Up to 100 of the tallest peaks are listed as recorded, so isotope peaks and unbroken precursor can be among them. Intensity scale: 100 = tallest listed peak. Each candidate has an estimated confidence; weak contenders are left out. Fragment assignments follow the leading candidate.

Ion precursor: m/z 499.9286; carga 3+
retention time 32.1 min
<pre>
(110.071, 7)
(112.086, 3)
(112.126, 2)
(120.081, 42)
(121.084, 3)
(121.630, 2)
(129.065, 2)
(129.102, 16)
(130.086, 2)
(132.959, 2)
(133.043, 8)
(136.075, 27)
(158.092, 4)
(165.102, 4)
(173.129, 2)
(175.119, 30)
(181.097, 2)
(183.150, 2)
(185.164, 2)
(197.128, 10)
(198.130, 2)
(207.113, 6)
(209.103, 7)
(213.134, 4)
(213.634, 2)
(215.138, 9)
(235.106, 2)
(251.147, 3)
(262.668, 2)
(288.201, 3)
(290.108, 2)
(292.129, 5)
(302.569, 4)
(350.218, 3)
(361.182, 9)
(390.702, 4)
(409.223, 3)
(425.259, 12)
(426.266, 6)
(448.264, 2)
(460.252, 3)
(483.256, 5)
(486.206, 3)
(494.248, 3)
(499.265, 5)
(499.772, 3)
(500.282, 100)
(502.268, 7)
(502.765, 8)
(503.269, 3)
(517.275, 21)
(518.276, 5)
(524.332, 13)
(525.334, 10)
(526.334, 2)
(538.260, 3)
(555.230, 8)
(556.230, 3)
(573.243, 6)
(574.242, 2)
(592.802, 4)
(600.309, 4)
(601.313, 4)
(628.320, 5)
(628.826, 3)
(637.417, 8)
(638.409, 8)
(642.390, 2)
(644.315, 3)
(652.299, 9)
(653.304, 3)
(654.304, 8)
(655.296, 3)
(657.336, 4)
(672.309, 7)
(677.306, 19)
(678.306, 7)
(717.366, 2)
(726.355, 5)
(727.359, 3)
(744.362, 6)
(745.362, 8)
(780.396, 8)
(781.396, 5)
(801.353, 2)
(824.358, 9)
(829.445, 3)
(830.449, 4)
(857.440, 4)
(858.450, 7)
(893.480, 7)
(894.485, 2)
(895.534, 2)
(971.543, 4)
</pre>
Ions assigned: 175.119 y1, 409.223 y3, 538.260 y4, 652.299 y5, 780.396 y6, 390.702 y6^2, 893.480 y7, 592.802 y9^2, 628.320 y10^2, 158.092 y1-17, 502.268 y8-18^2, 502.765 y8-17^2, 829.445 b7-17, 215.138 a2, 494.248 p-17^3, 112.086 R-17 immonium, 136.075 Y immonium, 503.269 y8-17^2 isotope, 628.826 y10^2 isotope, 653.304 y5 isotope, 781.396 y6 isotope, 894.485 y7 isotope
Sequences that fit:
1. ELAYQIKNEYAR, 99%
Precursor error: +1.1 ppm
Matched intensity: 23%
Bond coverage: 8 of 11
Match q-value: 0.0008
Source protein: ATP-dependent RNA helicase SUB2 (ASPBRDRAFT_129965, A0A1L9UE91)
Protein positions: 136-147
Measured neutral mass: 1496.764 Da
Probably co-isolated: TRQVDGSLLVHIR (3+), giving 288.201 y2, 425.259 y3, 524.332 y4, 600.309 b5, 744.362 b7, 857.440 b8

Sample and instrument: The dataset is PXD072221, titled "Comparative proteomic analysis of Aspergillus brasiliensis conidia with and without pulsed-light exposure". The material is from Aspergillus brasiliensis CBS 101740. The sample: strain: CBS 101740; material: conidia; treatment: untreated control; dose: 0 J/cm2. Digested with trypsin. The instrument used was Q Exactive HF.